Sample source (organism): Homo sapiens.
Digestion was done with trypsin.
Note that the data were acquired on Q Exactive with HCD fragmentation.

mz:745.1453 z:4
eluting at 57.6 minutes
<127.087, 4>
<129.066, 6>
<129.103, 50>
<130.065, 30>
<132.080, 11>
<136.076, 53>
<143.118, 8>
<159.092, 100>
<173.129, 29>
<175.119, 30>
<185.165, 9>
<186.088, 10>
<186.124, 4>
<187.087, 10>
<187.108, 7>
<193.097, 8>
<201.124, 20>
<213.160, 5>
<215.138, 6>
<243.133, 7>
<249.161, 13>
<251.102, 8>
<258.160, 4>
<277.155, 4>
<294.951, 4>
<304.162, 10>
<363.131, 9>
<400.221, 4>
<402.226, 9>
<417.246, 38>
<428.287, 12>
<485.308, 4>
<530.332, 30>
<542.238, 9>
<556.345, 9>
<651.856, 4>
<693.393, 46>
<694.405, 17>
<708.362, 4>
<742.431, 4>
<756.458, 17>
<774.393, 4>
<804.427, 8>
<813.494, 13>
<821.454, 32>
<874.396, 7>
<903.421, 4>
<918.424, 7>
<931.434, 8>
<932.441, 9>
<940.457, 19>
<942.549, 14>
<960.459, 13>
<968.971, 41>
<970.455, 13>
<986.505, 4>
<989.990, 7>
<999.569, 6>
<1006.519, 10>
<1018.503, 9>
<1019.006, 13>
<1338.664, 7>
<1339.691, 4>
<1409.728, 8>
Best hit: SLKVLSGAWVGFEH(cam)AGFQGQQYILER
Estimated confidence: 50%
Not ruled out: SLKVLSGAWVGFE(cam)HAGFQGQQYILER, probability 20%
These differ only in where the modification sits.
Ions assigned, assuming the first:
<127.087, 4> <unassigned>
<129.066, 6> <internal-GA>
<129.103, 50> <unassigned>
<130.065, 30> <unassigned>
<132.080, 11> <unassigned>
<136.076, 53> <imm Y>
<143.118, 8> <unassigned>
<159.092, 100> <imm W>
<173.129, 29> <a2>
<175.119, 30> <y1>
<185.165, 9> <internal-VL-CO>
<186.088, 10> <internal-QG>
<186.124, 4> <unassigned>
<187.087, 10> <unassigned>
<187.108, 7> <unassigned>
<193.097, 8> <unassigned>
<201.124, 20> <b2>
<213.160, 5> <internal-VL>
<215.138, 6> <internal-LE-CO>
<243.133, 7> <internal-LE>
<249.161, 13> <internal-YI-CO>
<251.102, 8> <unassigned>
<258.160, 4> <unassigned>
<277.155, 4> <internal-YI>
<294.951, 4> <unassigned>
<304.162, 10> <y2>
<363.131, 9> <unassigned>
<400.221, 4> <y3-NH3>
<402.226, 9> <y6-H2O++>
<417.246, 38> <y3>
<428.287, 12> <b4>
<485.308, 4> <unassigned>
<530.332, 30> <y4>
<542.238, 9> <internal-FEH(cam)A>
<556.345, 9> <unassigned>
<651.856, 4> <unassigned>
<693.393, 46> <y5>
<694.405, 17> <unassigned>
<708.362, 4> <unassigned>
<742.431, 4> <unassigned>
<756.458, 17> <b8>
<774.393, 4> <unassigned>
<804.427, 8> <y6-NH3>
<813.494, 13> <unassigned>
<821.454, 32> <y6>
<874.396, 7> <unassigned>
<903.421, 4> <unassigned>
<918.424, 7> <unassigned>
<931.434, 8> <unassigned>
<932.441, 9> <unassigned>
<940.457, 19> <y15++>
<942.549, 14> <b9>
<960.459, 13> <y16-NH3++>
<968.971, 41> <y16++>
<970.455, 13> <unassigned>
<986.505, 4> <b18++>
<989.990, 7> <unassigned>
<999.569, 6> <unassigned>
<1006.519, 10> <unassigned>
<1018.503, 9> <y17++>
<1019.006, 13> <y17++ isotope>
<1338.664, 7> <unassigned>
<1339.691, 4> <unassigned>
<1409.728, 8> <y12>